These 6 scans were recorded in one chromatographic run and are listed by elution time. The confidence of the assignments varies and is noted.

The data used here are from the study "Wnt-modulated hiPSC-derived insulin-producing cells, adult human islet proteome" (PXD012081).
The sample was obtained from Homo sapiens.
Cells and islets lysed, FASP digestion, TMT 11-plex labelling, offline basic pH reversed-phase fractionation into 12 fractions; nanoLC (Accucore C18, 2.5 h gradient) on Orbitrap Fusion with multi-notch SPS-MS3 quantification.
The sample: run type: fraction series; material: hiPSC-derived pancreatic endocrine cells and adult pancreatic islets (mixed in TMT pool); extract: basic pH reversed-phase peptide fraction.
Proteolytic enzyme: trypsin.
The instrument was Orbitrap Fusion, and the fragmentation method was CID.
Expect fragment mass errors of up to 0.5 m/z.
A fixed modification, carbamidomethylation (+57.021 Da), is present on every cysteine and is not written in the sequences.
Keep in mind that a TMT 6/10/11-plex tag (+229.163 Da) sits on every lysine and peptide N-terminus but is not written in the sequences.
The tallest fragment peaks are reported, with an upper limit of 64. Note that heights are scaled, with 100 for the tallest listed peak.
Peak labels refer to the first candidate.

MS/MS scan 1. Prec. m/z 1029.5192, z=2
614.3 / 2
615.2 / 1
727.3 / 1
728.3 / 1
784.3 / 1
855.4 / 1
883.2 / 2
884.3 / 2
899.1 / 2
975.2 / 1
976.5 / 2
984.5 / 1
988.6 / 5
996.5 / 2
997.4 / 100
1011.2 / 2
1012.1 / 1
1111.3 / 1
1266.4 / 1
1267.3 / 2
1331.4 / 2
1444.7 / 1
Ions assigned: no ion series assigned
Ranking: {"AGGAQLGVM[Oxidation]QGPMGPMGPR as its M+1 isotope": "uncertain", "AGGAQLGVMQGPMGPM[Oxidation]GPR as its M+1 isotope": "outside chance", "AGGAQLGVMQGPM[Oxidation]GPMGPR as its M+1 isotope": "outside chance", "AGGAQLGVMQGP[Oxidation]MGPMGPR as its M+1 isotope": "outside chance"}

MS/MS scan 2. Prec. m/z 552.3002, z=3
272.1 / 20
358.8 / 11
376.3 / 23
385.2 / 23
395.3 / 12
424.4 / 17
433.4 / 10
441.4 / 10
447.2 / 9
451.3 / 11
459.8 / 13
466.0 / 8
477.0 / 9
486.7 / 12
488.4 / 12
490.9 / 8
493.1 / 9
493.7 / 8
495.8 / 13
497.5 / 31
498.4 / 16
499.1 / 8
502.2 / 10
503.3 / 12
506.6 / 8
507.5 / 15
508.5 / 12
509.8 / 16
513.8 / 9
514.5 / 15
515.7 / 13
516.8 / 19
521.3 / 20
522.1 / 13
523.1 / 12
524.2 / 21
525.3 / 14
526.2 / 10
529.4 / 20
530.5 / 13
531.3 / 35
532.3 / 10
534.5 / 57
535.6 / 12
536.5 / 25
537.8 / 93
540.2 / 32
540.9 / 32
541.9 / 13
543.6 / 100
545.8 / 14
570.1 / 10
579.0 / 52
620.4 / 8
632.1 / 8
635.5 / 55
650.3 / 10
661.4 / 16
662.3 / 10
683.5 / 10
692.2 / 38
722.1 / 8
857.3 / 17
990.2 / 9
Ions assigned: 272.1 y2 +PR; 385.2 y3 +L; 661.4 y5 +YL; 395.3 y6++ +Q; 650.3 b4; 433.4 b6++ +SQ; 497.5 b7++ +Q; 579.0 b8++ +Y; 635.5 b9++ +L; 692.2 b10++ +L
Ranking: {"EFGSSQQYLLPR as its M+1 isotope": "secure"}

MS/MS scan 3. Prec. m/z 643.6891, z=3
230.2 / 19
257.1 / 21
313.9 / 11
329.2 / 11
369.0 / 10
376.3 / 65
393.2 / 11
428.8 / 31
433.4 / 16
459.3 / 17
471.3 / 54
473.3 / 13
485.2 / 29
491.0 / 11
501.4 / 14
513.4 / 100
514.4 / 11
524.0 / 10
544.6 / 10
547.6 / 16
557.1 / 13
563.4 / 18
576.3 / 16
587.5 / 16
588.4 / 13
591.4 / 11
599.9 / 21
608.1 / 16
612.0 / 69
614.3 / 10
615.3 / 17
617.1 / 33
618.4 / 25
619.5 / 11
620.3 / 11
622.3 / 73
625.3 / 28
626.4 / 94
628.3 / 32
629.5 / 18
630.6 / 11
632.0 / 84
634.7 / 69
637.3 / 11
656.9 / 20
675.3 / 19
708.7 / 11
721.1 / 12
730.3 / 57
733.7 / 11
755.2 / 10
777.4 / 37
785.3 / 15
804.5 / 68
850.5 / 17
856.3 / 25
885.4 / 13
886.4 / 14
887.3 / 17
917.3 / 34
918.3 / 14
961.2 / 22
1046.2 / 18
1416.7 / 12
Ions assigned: 376.3 y1 +K; 513.4 y2 +H; 626.4 y3 +L; 313.9 y3++; 563.4 y7++; 628.3 y8++ +E; 329.2 b1 +V; 675.3 b4 +MSQ; 804.5 b5 +E; 917.3 b6 +I; 459.3 b6++; 524.0 b7++ +Q[Deamidated]; 1416.7 b10 +EQL; 777.4 b11++ +H; 514.4 y2 isotope; 918.3 b6 isotope
Ranking: {"VMSQEIQ[Deamidated]EQLHK": "uncertain", "VMSQEIQEQ[Deamidated]LHK": "uncertain"}

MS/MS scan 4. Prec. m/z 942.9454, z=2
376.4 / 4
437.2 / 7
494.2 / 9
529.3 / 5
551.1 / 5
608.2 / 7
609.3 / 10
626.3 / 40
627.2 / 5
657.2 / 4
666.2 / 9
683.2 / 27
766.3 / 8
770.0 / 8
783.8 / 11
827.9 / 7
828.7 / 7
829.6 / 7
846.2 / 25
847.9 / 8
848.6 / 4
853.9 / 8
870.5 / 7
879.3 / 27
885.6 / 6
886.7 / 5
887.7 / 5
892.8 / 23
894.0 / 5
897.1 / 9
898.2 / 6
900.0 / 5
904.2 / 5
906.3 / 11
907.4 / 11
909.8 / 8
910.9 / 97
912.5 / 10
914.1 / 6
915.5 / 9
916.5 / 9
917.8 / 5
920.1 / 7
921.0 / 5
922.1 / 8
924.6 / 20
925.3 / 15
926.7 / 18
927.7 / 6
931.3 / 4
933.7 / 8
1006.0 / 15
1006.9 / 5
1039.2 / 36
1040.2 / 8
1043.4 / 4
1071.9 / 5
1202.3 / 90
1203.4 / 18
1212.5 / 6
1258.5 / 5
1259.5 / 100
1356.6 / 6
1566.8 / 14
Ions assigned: 529.3 y5; 626.3 y6 +P; 683.2 y7 +G; 846.2 y8 +Y; 1006.0 y9 +C; 766.3 b5; 879.3 b6 +L; 1039.2 b7 +C; 1202.3 b8 +Y; 1259.5 b9 +G; 1356.6 b10 +P; 1566.8 b12 +PI; 608.2 y6-H2O; 609.3 y6-NH3; 666.2 y7-NH3; 933.7 precursor-H2O++; 627.2 y6 isotope; 1006.9 y9 isotope; 1040.2 b7 isotope; 1203.4 b8 isotope
Ranking: {"VYGGCLCYGPPIENG": "secure"}

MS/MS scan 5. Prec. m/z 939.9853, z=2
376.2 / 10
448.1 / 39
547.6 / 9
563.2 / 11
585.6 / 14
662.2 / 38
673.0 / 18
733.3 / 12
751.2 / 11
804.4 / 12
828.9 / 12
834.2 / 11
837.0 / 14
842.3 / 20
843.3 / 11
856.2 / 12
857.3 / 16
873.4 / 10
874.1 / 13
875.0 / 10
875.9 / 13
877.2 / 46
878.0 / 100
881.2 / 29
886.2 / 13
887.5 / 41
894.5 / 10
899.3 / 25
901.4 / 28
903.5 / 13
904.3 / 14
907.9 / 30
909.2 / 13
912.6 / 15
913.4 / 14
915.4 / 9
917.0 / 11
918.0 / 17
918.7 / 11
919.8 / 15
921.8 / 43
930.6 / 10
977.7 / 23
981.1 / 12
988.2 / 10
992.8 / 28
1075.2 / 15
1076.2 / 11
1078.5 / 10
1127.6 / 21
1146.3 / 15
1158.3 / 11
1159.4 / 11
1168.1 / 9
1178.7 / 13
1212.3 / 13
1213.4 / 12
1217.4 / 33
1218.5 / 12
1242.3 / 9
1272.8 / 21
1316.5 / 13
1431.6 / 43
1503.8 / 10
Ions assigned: 448.1 y3 +CLR; 563.2 y4 +N[Deamidated]; 804.4 y7 +AGL; 1217.4 y11; 662.2 b4; 834.2 b6 +AT; 1316.5 b11; 1431.6 b12 +N[Deamidated]; 733.3 y6 or b5; 1146.3 y10 or b9; 1218.5 y11 isotope
Ranking: {"SVMDATQIAGLN[Deamidated]CLR": "secure"}

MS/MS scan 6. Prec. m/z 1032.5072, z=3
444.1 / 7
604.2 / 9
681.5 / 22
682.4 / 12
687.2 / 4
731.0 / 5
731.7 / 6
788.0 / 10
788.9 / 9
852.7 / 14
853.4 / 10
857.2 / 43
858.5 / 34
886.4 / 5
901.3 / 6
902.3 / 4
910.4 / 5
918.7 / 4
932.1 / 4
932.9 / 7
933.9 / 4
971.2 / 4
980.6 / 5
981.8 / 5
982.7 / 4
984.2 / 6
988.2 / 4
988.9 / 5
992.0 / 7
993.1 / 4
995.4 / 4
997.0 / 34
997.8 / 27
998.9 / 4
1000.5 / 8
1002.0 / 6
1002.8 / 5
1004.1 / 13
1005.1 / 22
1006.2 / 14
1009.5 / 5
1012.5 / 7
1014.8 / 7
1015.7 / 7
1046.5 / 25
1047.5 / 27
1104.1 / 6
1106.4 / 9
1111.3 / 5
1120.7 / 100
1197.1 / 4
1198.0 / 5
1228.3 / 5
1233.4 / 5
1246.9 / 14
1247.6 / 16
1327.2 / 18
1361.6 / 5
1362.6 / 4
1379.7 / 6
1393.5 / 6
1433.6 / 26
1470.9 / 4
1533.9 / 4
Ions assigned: 444.1 y4; 604.2 y5 +C; 857.2 y8 +PGV; 1004.1 y9 +F; 1120.7 y19++; 1361.6 b8; 681.5 b8++; 731.0 b9++ +V; 788.0 b10++ +N; 852.7 b11++ +E; 997.0 b13++ +CE; 1046.5 b14++ +V; 1197.1 b17++ +FPG; 1246.9 b18++ or b7; 1362.6 b8 isotope
Ranking: {"IKGVTCEDVNECEVFPGVCPN[Deamidated]GR": "probable"}